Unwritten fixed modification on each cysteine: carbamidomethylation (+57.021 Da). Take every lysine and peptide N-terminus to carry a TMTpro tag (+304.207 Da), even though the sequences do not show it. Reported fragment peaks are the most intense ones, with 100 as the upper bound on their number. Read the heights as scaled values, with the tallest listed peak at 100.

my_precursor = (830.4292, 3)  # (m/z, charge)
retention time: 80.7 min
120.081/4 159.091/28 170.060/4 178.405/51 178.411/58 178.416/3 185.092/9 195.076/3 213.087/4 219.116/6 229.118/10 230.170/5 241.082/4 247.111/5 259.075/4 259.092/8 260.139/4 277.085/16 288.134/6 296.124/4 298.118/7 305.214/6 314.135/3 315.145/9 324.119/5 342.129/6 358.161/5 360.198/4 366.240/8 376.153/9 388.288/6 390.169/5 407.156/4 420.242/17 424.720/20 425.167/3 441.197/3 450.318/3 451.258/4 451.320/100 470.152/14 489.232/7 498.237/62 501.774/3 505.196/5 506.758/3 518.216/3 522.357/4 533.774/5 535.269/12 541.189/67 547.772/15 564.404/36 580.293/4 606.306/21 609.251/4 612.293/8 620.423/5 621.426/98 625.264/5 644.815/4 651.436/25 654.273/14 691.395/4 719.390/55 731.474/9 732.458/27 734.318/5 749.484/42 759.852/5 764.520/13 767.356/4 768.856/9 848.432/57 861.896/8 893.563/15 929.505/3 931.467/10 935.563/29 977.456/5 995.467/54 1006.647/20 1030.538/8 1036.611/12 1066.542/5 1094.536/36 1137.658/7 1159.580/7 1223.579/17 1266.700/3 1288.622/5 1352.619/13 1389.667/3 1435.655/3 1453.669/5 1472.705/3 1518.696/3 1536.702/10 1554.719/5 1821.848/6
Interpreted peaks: 451.32: y1+; 621.43: y3+; 848.43: b5+; 719.39: b4+; 995.47: b6+; 749.48: y4+; 1094.54: b7+; 564.40: y2+; 935.56: y5+; 159.09: imm W; 732.46: y4-NH3+; 606.31: b3+; 420.24: b1+; 1223.58: b8+; 277.09: int(EM[Oxidation]); 1352.62: b9+; 535.27: b2+; 1036.61: y6+; 931.47: b6-CH4SO+; 229.12: int(VE); 1536.70: b11-H2O+; 376.15: int(EM[Oxidation]V); 731.47: y4-H2O+; 315.15: int(WQ); 1030.54: b7-CH4SO+; 259.09: int(EE); 1137.66: y7+; 1159.58: b8-CH4SO+; 305.21: intact tag; 288.13: int(TW); 219.12: int(M[Oxidation]V-CO); 505.20: int(EM[Oxidation]VE); 390.17: int(LEM[Oxidation]); 1453.67: b10+; 358.16: int(VEE); 977.46: b6-H2O+; 247.11: int(M[Oxidation]V); 1288.62: b9-CH4SO+; 1554.72: b11+; 1066.54: a7+; 260.14: int(TW-CO); 241.08: int(EE-H2O); 691.40: a4+; 259.08: int(EM[Oxidation]-H2O); 1435.66: b10-H2O+; 1266.70: y8+; 1389.67: b10-CH4SO+
Putative IDs:
1. N[Deamidated]DALEM[Oxidation]VEETTWQGLK, probability 0.99
PTMs: deamidation on N1 and oxidation on M6
Calculated monoisotopic mass: 2488.2653 Da
Precursor mass error: +0.2 ppm
Matched intensity: 60%
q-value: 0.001
Source protein: Very long-chain specific acyl-CoA dehydrogenase, mitochondrial (ACADVL, P49748)
Residues: 122-137
Species: Homo sapiens

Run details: Organism: Homo sapiens. Recorded for this sample: strain: HCT116; material: cell lysate; extract: soluble fraction after 48-58 °C heat gradient; multiplexed treatments: water control, O-acetyl-ADP-ribose, ADP-ribose, nicotinamide, NAD, AMP (1 mM each). Protein digestion was performed with trypsin. MS instrument: Orbitrap Fusion Lumos | fragmentation: HCD.